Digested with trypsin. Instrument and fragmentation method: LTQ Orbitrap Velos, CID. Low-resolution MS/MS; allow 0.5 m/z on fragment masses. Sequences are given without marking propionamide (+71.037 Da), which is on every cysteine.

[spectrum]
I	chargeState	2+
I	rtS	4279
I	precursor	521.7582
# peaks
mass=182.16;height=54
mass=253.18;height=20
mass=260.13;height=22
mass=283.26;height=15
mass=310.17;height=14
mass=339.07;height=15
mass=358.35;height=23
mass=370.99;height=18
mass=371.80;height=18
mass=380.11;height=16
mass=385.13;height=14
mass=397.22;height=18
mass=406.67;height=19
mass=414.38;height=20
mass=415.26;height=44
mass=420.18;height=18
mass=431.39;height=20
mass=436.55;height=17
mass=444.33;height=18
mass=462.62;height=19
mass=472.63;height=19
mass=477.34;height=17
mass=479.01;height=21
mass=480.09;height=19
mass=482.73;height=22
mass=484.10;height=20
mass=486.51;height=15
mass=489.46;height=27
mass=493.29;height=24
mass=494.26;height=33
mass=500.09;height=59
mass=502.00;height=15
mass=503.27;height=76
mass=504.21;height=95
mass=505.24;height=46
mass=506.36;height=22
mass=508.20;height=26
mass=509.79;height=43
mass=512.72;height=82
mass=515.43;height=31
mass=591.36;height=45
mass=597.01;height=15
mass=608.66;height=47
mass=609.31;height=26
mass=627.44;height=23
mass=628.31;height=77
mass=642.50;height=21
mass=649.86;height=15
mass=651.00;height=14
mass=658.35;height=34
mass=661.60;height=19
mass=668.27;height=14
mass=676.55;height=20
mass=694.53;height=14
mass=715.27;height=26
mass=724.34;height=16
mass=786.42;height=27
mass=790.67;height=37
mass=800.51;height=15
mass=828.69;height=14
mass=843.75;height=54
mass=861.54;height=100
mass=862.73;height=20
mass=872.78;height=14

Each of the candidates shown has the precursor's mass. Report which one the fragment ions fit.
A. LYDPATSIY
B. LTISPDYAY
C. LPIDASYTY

The answer is B. Matches (b and y ions) = 5 for A, 10 for B and 4 for C.

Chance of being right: 0.99
Peak labels:
182.16: y1
253.18: y2
310.17: b3-H2O
415.26: b4
512.72: precursor-H2O++
609.31: b6-H2O
627.44: b6
628.31: y5
715.27: y6
790.67: b7
861.54: b8
862.73: b8 M+1